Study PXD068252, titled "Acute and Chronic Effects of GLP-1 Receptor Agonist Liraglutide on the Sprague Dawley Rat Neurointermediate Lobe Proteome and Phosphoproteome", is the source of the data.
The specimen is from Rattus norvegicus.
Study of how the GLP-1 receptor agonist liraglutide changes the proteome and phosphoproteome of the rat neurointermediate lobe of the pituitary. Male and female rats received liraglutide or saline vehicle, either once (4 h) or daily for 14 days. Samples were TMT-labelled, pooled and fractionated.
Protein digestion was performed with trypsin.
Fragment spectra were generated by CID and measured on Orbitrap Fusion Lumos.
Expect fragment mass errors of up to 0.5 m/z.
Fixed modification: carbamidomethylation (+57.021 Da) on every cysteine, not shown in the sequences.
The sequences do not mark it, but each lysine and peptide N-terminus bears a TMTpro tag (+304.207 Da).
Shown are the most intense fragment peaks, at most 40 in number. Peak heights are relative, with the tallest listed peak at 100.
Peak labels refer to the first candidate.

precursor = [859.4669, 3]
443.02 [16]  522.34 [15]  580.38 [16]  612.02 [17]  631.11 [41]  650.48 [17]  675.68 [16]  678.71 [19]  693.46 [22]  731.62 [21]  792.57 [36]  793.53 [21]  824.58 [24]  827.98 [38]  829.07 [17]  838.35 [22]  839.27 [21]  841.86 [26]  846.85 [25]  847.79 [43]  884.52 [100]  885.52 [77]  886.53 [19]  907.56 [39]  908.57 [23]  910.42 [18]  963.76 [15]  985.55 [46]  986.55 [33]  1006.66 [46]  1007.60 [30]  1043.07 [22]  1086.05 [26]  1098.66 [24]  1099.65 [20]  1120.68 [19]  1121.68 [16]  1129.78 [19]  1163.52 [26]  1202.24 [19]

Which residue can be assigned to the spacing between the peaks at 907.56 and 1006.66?
A gap of 99.10 fits valine (V), residue mass 99.07.

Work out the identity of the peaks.
y4 522.34
y5 +Q 650.48
y7 +PH 884.52
y7^2 443.02
y8 +T 985.55
y9 +L 1098.66
y12^2 +GAE 678.71
b2 +FQ 580.38
b3 +L 693.46
b4 +V 792.57
b5 +D 907.56
b6 +V 1006.66
b7 +N 1120.68
b10^2 +TGA 675.68
b4 isotope 793.53
b5 isotope 908.57
y8 isotope 986.55
b6 isotope 1007.60
y9 isotope 1099.65
b7 isotope 1121.68

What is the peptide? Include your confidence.
FQLVDVNTGAELTPHQTFVR [0.99]

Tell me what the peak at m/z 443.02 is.
m/z 443.02 is due to y7^2, that is, the last 7 residues (PHQTFVR), charge 2+.